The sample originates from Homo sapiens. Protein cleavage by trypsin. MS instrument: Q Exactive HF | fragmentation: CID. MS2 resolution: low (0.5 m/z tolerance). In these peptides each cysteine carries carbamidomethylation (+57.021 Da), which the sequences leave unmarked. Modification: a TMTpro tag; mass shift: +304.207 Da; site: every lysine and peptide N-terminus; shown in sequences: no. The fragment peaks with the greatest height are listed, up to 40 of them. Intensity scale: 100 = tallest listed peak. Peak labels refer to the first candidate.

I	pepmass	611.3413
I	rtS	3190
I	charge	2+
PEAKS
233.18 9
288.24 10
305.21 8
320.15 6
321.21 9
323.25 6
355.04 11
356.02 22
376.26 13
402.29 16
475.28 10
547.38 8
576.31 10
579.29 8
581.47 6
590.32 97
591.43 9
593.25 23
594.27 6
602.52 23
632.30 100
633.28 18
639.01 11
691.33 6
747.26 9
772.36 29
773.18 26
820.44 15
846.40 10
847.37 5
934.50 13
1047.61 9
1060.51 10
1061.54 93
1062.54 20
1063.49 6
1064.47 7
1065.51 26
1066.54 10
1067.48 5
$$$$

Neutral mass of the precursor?
1220.668 Da = 2 × (m/z − 1.00728).

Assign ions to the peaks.
mz,ion
288.24,y2
402.29,y3
632.30,y5
747.26,y6
846.40,y7
376.26,b1
475.28,b2
590.32,b3
691.33,b4
820.44,b5
934.50,b6
1047.61,b7
602.52,precursor-18(2+)
591.43,b3 13C
633.28,y5 13C
847.37,y7 13C

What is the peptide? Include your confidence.
AVDTENIR (secure, 99%)

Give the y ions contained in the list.
y2, y3, y5, y6 and y7.

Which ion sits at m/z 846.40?
Peak at m/z 846.40, assigned y7: the last 7 residues (VDTENIR), charge 1+.

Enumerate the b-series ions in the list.
b1, b2, b3, b4, b5, b6 and b7.